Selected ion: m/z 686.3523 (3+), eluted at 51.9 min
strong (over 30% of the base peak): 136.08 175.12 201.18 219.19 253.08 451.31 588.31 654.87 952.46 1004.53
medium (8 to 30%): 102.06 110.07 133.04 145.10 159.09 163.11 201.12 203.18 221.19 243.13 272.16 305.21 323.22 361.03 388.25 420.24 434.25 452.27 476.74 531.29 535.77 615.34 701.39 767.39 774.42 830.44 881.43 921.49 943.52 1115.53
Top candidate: [iTRAQ8plex]-EAFNNAYLELGGLGER [high]
Modifications: an iTRAQ 8-plex tag on the N-terminus
Chemical formula: C84[13C]7H141N24[15N]O29
Calculated monoisotopic mass: 2056.0532 Da
Share of listed intensity explained: 29%
Backbone bonds with an ion: 7 of 15
Peak annotations: immonium Y = 136.08, y6 = 588.31, y1 = 175.12, y7 = 701.39, y8 = 830.44, y9 = 943.52, b1 = 434.25, y5 = 531.29, immonium E = 102.06

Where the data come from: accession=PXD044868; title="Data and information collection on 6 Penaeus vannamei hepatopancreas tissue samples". Organism: Penaeus vannamei. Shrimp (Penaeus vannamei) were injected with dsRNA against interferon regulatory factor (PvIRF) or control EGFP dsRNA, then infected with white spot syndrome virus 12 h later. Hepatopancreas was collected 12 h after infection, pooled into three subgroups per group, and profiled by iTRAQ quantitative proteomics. Experimental condition: material: hepatopancreas; treatment: white spot syndrome virus infection; time: 12 h post infection. Proteolysis: trypsin. Instrument = Q Exactive HF.